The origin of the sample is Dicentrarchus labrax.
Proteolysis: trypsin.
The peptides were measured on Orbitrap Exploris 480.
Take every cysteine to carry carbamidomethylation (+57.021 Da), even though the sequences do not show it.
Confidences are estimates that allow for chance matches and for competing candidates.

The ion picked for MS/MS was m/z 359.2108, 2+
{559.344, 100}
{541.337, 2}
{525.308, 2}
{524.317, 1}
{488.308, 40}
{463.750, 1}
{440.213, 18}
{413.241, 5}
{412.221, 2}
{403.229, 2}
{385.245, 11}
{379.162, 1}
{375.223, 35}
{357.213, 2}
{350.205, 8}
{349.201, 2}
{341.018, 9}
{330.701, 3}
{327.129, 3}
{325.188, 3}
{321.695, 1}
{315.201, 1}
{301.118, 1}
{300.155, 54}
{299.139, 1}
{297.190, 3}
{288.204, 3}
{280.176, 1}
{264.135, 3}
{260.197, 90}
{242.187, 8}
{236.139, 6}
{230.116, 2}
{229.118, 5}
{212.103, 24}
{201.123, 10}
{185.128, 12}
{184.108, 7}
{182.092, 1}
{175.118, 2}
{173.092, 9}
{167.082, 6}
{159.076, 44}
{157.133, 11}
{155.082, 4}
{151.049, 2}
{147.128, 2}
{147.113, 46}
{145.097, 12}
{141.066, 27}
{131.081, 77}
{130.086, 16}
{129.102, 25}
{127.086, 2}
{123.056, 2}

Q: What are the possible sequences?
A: GTALDIK
Probability: 0.98

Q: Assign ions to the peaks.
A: 147.113 is y1 | 260.197 is y2 | 375.223 is y3 | 488.308 is y4 | 559.344 is y5 | 280.176 is y5 2+ | 330.701 is y6 2+ | 159.076 is b2 | 230.116 is b3 | 129.102 is y1-H2O | 130.086 is y1-NH3 | 242.187 is y2-H2O | 357.213 is y3-H2O | 541.337 is y5-H2O | 321.695 is y6-H2O 2+ | 141.066 is b2-H2O | 212.103 is b3-H2O | 325.188 is b4-H2O | 440.213 is b5-H2O | 131.081 is a2 | 350.205 is parent-H2O 2+ | 145.097 is internal TA-CO | 155.082 is internal TA-H2O | 157.133 is internal AL-CO | 173.092 is internal TA | 185.128 is internal AL | 201.123 is internal LD-CO | 229.118 is internal LD | 300.155 is internal ALD | 413.241 is internal ALDI

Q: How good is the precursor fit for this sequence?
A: A theoretical m/z of 359.2107 puts the error at +0.3 ppm.

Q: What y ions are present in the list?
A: y1, y2, y3, y4, y5 and y6.

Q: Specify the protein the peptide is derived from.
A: Pentraxin family member (LOC127373085, A0A8C4HUZ1), residues 94 to 100.

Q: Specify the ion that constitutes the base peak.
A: The identity of the m/z 559.344 peak is y5: the last 5 residues (ALDIK), charge 1+.